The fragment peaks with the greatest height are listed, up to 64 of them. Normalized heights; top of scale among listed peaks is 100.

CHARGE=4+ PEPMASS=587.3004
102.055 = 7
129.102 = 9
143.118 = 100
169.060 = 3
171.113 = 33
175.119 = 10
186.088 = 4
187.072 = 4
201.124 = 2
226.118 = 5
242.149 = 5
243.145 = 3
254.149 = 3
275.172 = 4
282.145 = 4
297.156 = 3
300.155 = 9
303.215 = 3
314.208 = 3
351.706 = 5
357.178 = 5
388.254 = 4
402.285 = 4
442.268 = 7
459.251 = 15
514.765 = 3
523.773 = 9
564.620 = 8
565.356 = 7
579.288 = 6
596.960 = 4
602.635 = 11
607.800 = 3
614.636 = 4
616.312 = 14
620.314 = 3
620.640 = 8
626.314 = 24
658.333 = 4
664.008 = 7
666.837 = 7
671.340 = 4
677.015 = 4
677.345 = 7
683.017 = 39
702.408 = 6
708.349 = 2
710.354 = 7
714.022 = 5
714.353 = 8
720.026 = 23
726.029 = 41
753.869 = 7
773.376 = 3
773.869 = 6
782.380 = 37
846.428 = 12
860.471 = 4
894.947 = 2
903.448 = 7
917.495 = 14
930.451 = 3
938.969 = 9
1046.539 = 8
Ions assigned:
mz,ion
175.119,y1 +R
303.215,y2 +K
402.285,y3 +V
702.408,y5 +HY
351.706,y5^2
860.471,y7 +GT
917.495,y8 +G
459.251,y8^2
1046.539,y9 +E
523.773,y9^2
616.312,y11^2 +GQ
666.837,y12^2 +T
710.354,y13^2 +S
753.869,y14^2 +S
782.380,y15^2 +G
846.428,y16^2 +K
564.620,y16^3
903.448,y17^2 +N
602.635,y17^3
938.969,y18^2 +A
626.314,y18^3
664.008,y19^3 +I
683.017,y20^3 +G
726.029,y21^3 +E
171.113,b2 +GI
300.155,b3 +E
357.178,b4 +G
514.765,y9-H2O^2
579.288,y10-NH3^2
607.800,y11-NH3^2
773.376,y15-H2O^2
773.869,y15-NH3^2
930.451,y18-NH3^2
282.145,b3-H2O
143.118,a2
169.060,int EG-H2O
186.088,int AN
187.072,int EG
242.149,int GIA
243.145,int NK
102.055,imm E
Interpretation: GIEGIANKGSSTGQEGGTHYVKR, probability 99%
Modified residues: none | Precursor error: +0.0 ppm | Share of listed intensity explained: 81% | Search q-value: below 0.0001 | From protein: Signal peptidase I (Amuc_1465, B2UL14) | Residues: 285-307 | Neutral mass: 2345.172 Da

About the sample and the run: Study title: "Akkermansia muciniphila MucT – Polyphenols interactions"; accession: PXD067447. The analysed material came from Akkermansia muciniphila ATCC BAA-835. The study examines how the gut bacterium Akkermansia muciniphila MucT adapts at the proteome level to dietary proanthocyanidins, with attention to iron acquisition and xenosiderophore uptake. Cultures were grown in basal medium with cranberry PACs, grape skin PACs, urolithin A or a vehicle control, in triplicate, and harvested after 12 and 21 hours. Recorded for this sample: strain: MucT (ATCC BAA-835); material: cells; medium: basal medium; treatment: vehicle control; time: 21 h. Cleaved with trypsin. Which instrument and fragmentation? Orbitrap Exploris 480 and HCD.